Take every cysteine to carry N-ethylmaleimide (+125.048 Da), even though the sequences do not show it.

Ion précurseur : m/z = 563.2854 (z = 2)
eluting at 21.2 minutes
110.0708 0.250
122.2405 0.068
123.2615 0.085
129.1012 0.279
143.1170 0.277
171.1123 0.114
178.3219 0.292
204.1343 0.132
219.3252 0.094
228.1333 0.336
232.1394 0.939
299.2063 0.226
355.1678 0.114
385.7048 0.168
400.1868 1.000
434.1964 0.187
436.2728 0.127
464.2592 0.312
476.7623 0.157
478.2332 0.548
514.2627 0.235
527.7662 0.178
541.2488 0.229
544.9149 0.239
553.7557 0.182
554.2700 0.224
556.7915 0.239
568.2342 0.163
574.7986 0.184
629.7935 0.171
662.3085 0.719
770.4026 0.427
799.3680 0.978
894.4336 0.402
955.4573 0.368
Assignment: AVGVHVESN[+0.9840]GR
Confidence in the match: near certain, 99%
Other contenders: none in contention
Precursor error: -1.1 ppm
Bond coverage: 7 of 10
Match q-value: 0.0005
Precursor neutral mass: 1124.556 Da
Order not shown by the fragments: V6-E7, S8-N9, G10-R11
Ion assignments:
110.0708  imm. H
143.1170  a2
171.1123  b2
228.1333  b3
232.1394  y2
400.1868  y7^2+
434.1964  y4
464.2592  b5
478.2332  y9^2+
527.7662  y10^2+
662.3085  y6
799.3680  y7
894.4336  b9
955.4573  y9

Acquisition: The study's record names Yarrowia lipolytica and Rhodotorula toruloides. The sample: strain: IFO0880; material: cells; method: label-free data-dependent acquisition, Orbitrap Fusion Lumos. Digested with trypsin. MS/MS fragmentation: HCD.